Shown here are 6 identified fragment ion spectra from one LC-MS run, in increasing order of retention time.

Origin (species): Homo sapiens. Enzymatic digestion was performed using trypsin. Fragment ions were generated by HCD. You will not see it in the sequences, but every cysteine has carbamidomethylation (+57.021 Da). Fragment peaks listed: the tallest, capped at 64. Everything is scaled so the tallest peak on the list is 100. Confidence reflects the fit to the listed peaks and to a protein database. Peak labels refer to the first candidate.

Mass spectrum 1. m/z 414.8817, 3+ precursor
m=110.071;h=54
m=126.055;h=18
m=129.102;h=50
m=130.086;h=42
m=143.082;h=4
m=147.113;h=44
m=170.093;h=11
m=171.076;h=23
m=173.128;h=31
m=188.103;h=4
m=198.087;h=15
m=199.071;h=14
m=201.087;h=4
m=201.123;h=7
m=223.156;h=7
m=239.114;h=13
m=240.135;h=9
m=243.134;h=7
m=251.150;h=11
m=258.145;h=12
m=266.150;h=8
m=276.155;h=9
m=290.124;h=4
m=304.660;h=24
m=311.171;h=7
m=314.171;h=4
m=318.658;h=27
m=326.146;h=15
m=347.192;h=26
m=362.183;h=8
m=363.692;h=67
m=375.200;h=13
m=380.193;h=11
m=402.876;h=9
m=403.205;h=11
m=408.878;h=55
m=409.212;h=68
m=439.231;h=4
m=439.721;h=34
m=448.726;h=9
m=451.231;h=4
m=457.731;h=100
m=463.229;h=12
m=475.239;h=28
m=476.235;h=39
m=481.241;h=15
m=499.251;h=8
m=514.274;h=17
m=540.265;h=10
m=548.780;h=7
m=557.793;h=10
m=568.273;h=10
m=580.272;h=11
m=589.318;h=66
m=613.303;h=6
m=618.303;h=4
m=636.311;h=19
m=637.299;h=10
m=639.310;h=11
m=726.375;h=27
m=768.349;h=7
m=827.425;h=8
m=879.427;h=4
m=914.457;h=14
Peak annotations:
| m/z | ion |
|---|---|
| 110.071 | imm. H |
| 129.102 | y1-H2O |
| 130.086 | y1-NH3 |
| 147.113 | y1 |
| 173.128 | internal-SL-CO |
| 188.103 | a2 |
| 198.087 | b2-H2O |
| 199.071 | b2-NH3 |
| 201.087 | internal-EA |
| 201.123 | internal-SL |
| 223.156 | internal-HL-CO |
| 239.114 | internal-TH |
| 243.134 | internal-LE |
| 251.150 | internal-HL |
| 258.145 | y2-H2O |
| 276.155 | y2 |
| 311.171 | b3-H2O |
| 314.171 | internal-LEA |
| 318.658 | b6-H2O++ |
| 326.146 | internal-STH |
| 347.192 | y3 |
| 362.183 | internal-HLE-H2O |
| 363.692 | y6++ |
| 375.200 | b7-H2O++ |
| 380.193 | internal-HLE |
| 408.878 | precursor-H2O+++ |
| 409.212 | precursor-H2O+++ M+1 |
| 439.231 | internal-LSTH |
| 439.721 | b8-H2O++ |
| 448.726 | b8++ |
| 451.231 | internal-HLEA |
| 457.731 | y8++ |
| 475.239 | b9-H2O++ |
| 476.235 | y4 |
| 481.241 | internal-THLE |
| 499.251 | b5-H2O |
| 514.274 | y9++ |
| 548.780 | y10-H2O++ |
| 557.793 | y10++ |
| 589.318 | y5 |
| 636.311 | b6-H2O |
| 637.299 | b6-NH3 |
| 726.375 | y6 |
| 827.425 | y7 |
| 879.427 | b8-NH3 |
| 914.457 | y8 |
Top candidate: QSLSTHLEAEK
ID confidence: near certain, 99%
Monoisotopic mass: 1241.6252 Da | Precursor error: -1.5 ppm | Species: Homo sapiens | Order not fixed by the main ion series: none

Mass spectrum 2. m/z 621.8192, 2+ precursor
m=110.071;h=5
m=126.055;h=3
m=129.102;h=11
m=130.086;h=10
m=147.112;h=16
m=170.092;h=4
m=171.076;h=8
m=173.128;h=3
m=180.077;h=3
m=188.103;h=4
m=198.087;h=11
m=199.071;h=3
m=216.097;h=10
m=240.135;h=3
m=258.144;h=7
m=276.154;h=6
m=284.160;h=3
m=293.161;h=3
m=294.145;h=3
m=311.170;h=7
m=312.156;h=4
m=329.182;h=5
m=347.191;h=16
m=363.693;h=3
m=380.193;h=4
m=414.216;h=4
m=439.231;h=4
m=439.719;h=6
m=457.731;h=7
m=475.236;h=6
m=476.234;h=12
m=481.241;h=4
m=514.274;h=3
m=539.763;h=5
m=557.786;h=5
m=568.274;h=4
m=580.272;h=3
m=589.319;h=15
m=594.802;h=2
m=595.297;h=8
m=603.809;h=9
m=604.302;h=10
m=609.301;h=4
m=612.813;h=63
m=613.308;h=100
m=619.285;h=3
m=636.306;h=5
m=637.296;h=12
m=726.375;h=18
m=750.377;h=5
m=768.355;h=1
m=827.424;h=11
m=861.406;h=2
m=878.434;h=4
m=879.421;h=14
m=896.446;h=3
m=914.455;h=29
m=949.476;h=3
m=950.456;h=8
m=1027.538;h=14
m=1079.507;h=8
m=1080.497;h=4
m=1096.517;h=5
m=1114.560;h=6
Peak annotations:
| m/z | ion |
|---|---|
| 110.071 | imm. H |
| 129.102 | y1-H2O |
| 130.086 | y1-NH3 |
| 147.112 | y1 |
| 188.103 | a2 |
| 198.087 | b2-H2O |
| 199.071 | b2-NH3 |
| 216.097 | b2 |
| 258.144 | y2-H2O |
| 276.154 | y2 |
| 311.170 | b3-H2O |
| 312.156 | b3-NH3 |
| 329.182 | b3 |
| 347.191 | y3 |
| 363.693 | y6++ |
| 380.193 | internal-HLE |
| 414.216 | y7++ |
| 439.231 | internal-LSTH |
| 439.719 | b8-H2O++ |
| 457.731 | y8++ |
| 475.236 | b9-H2O++ |
| 476.234 | y4 |
| 481.241 | internal-THLE |
| 514.274 | y9++ |
| 539.763 | b10-H2O++ |
| 557.786 | y10++ |
| 589.319 | y5 |
| 612.813 | precursor-H2O++ |
| 613.308 | precursor-NH3++ |
| 636.306 | b6-H2O |
| 637.296 | b6-NH3 |
| 726.375 | y6 |
| 750.377 | b7-NH3 |
| 827.424 | y7 |
| 878.434 | b8-H2O |
| 879.421 | b8-NH3 |
| 896.446 | b8 |
| 914.455 | y8 |
| 949.476 | b9-H2O |
| 950.456 | b9-NH3 |
| 1027.538 | y9 |
| 1079.507 | b10-NH3 |
| 1096.517 | b10 |
Top candidate: QSLSTHLEAEK
ID confidence: near certain, 99%
Monoisotopic mass: 1241.6252 Da | Precursor error: -1.1 ppm | Species: Homo sapiens | Order not fixed by the main ion series: none

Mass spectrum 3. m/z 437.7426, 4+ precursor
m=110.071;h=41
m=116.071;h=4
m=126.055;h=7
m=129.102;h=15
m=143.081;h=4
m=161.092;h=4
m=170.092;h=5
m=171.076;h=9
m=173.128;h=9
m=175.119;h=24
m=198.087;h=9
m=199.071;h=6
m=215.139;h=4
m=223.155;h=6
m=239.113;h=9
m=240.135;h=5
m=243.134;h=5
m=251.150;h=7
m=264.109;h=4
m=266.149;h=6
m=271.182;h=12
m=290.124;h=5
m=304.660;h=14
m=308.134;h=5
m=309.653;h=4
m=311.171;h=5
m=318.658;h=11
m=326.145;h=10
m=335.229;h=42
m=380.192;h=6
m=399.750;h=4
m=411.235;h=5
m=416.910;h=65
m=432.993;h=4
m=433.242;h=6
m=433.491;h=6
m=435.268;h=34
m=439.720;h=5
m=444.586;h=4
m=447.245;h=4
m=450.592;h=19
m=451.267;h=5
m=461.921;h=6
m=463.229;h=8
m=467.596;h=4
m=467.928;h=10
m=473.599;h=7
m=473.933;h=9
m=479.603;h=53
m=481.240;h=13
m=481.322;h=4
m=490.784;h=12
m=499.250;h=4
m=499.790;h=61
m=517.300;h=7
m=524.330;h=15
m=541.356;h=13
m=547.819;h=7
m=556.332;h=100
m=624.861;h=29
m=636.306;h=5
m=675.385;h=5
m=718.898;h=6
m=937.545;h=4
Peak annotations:
| m/z | ion |
|---|---|
| 110.071 | imm. H |
| 171.076 | a2 |
| 175.119 | y1 |
| 199.071 | b2 |
| 215.139 | internal-LE-CO |
| 223.155 | internal-HL-CO |
| 239.113 | internal-TH |
| 243.134 | internal-LE |
| 251.150 | internal-HL |
| 271.182 | y4++ |
| 308.134 | internal-STH-H2O |
| 326.145 | internal-STH |
| 335.229 | y5++ |
| 380.192 | internal-HLE |
| 399.750 | y6++ |
| 416.910 | y10+++ |
| 433.242 | precursor-H2O++++ |
| 433.491 | precursor-H2O++++ M+1 |
| 435.268 | y7++ |
| 450.592 | y11+++ |
| 479.603 | y12+++ |
| 481.240 | internal-THLE |
| 490.784 | y8-H2O++ |
| 499.790 | y8++ |
| 517.300 | y13+++ |
| 524.330 | y4-NH3 |
| 541.356 | y4 |
| 547.819 | y9-NH3++ |
| 556.332 | y9++ |
| 624.861 | y10++ |
| 675.385 | y11++ |
| 718.898 | y12++ |
Top candidate: (-17.03)-QSLSTHLEAEKPLRR
ID confidence: near certain, 99%
Monoisotopic mass: 1746.9377 Da | Precursor error: +2.1 ppm | Species: Homo sapiens | Order not fixed by the main ion series: Q1-S2, P12-R14

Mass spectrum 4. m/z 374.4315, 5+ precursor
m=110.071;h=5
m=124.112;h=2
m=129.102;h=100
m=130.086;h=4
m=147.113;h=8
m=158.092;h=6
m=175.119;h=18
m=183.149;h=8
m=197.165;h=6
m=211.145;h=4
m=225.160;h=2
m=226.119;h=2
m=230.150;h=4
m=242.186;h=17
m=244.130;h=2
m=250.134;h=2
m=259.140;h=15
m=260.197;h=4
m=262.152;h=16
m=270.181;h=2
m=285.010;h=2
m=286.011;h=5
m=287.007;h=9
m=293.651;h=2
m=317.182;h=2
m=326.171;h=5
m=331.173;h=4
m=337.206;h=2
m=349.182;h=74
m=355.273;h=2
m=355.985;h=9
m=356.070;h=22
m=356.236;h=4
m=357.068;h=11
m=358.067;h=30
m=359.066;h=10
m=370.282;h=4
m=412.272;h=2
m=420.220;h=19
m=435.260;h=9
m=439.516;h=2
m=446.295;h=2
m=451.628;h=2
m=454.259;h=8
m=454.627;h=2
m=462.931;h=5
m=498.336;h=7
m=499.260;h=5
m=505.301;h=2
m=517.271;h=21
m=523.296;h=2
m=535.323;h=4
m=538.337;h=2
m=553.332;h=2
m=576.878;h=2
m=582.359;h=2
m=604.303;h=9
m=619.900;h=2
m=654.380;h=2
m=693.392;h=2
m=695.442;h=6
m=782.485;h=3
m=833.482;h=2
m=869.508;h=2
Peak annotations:
| m/z | ion |
|---|---|
| 158.092 | y1-NH3 |
| 175.119 | y1 |
| 225.160 | b2-NH3 |
| 242.186 | b2 |
| 250.134 | y5-H2O++ |
| 259.140 | y5++ |
| 262.152 | y2 |
| 270.181 | b7+++ |
| 293.651 | y6-H2O++ |
| 317.182 | internal-TKS |
| 326.171 | internal-PLD |
| 331.173 | y3-H2O |
| 349.182 | y3 |
| 355.273 | b3 |
| 370.282 | internal-KLK |
| 420.220 | y4 |
| 499.260 | y5-H2O |
| 505.301 | y14+++ |
| 517.271 | y5 |
| 553.332 | internal-PLDKV |
| 604.303 | y6 |
| 654.380 | internal-PLDKVT |
| 693.392 | y13++ |
| 869.508 | y16-NH3++ |
Top candidate: IKLKPLDKVTKSPASSR
ID confidence: near certain, 99%
Monoisotopic mass: 1867.1255 Da | Precursor error: -2.3 ppm | Species: Homo sapiens | Order not fixed by the main ion series: I1-K2, P5-D7, K8-K11

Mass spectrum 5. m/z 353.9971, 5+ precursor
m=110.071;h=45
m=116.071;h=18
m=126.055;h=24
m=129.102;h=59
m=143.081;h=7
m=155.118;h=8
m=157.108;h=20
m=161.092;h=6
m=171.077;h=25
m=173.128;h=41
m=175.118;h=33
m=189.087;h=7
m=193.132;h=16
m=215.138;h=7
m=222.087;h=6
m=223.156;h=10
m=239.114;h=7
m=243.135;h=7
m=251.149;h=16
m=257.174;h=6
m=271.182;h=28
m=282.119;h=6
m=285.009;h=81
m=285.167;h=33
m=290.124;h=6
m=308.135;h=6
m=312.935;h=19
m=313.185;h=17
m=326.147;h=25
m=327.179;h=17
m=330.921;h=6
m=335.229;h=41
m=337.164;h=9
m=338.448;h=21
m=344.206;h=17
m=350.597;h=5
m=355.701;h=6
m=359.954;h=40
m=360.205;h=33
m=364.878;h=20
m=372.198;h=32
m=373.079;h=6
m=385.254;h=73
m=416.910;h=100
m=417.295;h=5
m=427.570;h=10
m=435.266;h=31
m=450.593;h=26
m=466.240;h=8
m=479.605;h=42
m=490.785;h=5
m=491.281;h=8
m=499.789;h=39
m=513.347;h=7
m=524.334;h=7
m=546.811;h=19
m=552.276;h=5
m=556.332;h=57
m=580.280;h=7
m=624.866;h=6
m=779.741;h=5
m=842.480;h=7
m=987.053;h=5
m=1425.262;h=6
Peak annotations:
| m/z | ion |
|---|---|
| 110.071 | imm. H |
| 157.108 | y1-H2O |
| 175.118 | y1 |
| 189.087 | a2 |
| 271.182 | y4++ |
| 308.135 | internal-STH-H2O |
| 326.147 | internal-STH |
| 335.229 | y5++ |
| 416.910 | y10+++ |
| 435.266 | y7++ |
| 450.593 | y11+++ |
| 479.605 | y12+++ |
| 490.785 | y8-H2O++ |
| 491.281 | y8-NH3++ |
| 499.789 | y8++ |
| 524.334 | y4-NH3 |
| 556.332 | y9++ |
| 624.866 | y10++ |
Top candidate: Q(+0.98)SLSTHLEAEKPLRR
ID confidence: very likely, 95%
Monoisotopic mass: 1764.9482 Da | Precursor error: +0.5 ppm | Species: Homo sapiens | Order not fixed by the main ion series: Q1-L3, A9-E10, P12-R14

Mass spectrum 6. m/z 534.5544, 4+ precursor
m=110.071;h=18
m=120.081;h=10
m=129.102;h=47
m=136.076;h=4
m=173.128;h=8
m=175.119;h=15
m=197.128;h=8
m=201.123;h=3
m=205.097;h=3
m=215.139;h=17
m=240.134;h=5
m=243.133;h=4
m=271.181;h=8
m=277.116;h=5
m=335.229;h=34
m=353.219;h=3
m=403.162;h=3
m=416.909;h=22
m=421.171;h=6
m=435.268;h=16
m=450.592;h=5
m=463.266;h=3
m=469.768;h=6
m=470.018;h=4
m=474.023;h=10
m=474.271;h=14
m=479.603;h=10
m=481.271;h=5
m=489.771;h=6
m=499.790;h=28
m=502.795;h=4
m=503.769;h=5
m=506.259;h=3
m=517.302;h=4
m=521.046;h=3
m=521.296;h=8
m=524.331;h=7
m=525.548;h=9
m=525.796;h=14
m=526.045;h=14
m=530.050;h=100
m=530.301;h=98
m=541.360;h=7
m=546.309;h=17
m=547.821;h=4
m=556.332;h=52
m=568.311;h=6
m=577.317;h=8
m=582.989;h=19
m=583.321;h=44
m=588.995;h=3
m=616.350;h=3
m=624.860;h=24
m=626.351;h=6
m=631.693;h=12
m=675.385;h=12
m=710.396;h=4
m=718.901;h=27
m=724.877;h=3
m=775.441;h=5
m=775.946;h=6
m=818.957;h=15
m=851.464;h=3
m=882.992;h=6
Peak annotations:
| m/z | ion |
|---|---|
| 110.071 | imm. H |
| 173.128 | internal-SL-CO |
| 175.119 | y1 |
| 201.123 | internal-SL |
| 215.139 | a2 |
| 243.133 | b2 |
| 271.181 | y4++ |
| 335.229 | y5++ |
| 353.219 | b3-H2O |
| 416.909 | y10+++ |
| 435.268 | y7++ |
| 450.592 | y11+++ |
| 474.023 | y16++++ |
| 474.271 | y16++++ M+1 |
| 479.603 | y12+++ |
| 481.271 | b4-H2O |
| 499.790 | y8++ |
| 503.769 | b9-H2O++ |
| 517.302 | y13+++ |
| 524.331 | y4-NH3 |
| 530.050 | precursor-H2O++++ |
| 530.301 | precursor-NH3++++ |
| 541.360 | y4 |
| 546.309 | y14+++ |
| 547.821 | y9-NH3++ |
| 556.332 | y9++ |
| 568.311 | b5-H2O |
| 588.995 | y15+++ |
| 616.350 | y10-NH3++ |
| 624.860 | y10++ |
| 631.693 | y16+++ |
| 675.385 | y11++ |
| 718.901 | y12++ |
| 724.877 | b13-H2O++ |
| 775.441 | y13++ |
| 775.946 | y13++ M+1 |
| 818.957 | y14++ |
| 882.992 | y15++ |
Top candidate: ELKQSLSTHLEAEKPLRR
ID confidence: near certain, 99%
Monoisotopic mass: 2134.1859 Da | Precursor error: +1.2 ppm | Species: Homo sapiens | Order not fixed by the main ion series: E1-L2, A12-E13, P15-R17